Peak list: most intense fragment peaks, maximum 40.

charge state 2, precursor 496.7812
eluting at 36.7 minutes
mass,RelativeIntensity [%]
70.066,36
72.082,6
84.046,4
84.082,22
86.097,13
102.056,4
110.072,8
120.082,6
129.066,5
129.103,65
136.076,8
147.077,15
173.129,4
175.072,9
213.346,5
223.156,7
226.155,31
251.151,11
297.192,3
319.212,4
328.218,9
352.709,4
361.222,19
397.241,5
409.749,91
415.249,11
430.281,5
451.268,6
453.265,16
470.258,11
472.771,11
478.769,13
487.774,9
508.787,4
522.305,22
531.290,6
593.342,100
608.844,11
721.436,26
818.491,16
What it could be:
- SSPKAALRY, probability 99%
Elemental formula: C44H73N13O13 | Calculated monoisotopic mass: 991.5451 Da | Share of listed intensity explained: 68% | Backbone bonds with an ion: 6 of 8 | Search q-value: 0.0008 | Source protein: Coatomer subunit gamma-1 (COPG1, Q9Y678) | Residues: 297-305 | Precursor neutral mass: 991.548 Da | Stretches of unproven order: L7-Y9
Fragment assignments:
P immonium	70.066
K-NH3 immonium	84.082
L/I immonium	86.097
Y immonium	136.076
a2	147.077
b2	175.072
PK internal	226.155
PKA internal	297.192
y6-NH3^2	352.709
y6^2	361.222
b8-H2O^2	397.241
y7^2	409.749
y3	451.268
y8^2	453.265
parent-H2O^2	487.774
y4	522.305
y5	593.342
y6	721.436
y7	818.491

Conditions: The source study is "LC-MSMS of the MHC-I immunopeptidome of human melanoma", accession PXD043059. organism=Homo sapiens. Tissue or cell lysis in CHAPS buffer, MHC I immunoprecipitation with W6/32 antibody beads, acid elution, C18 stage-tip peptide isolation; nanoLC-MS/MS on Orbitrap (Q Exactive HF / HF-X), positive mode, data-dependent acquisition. Recorded for this sample: extract: MHC class I immunoprecipitated peptides. Protease: none.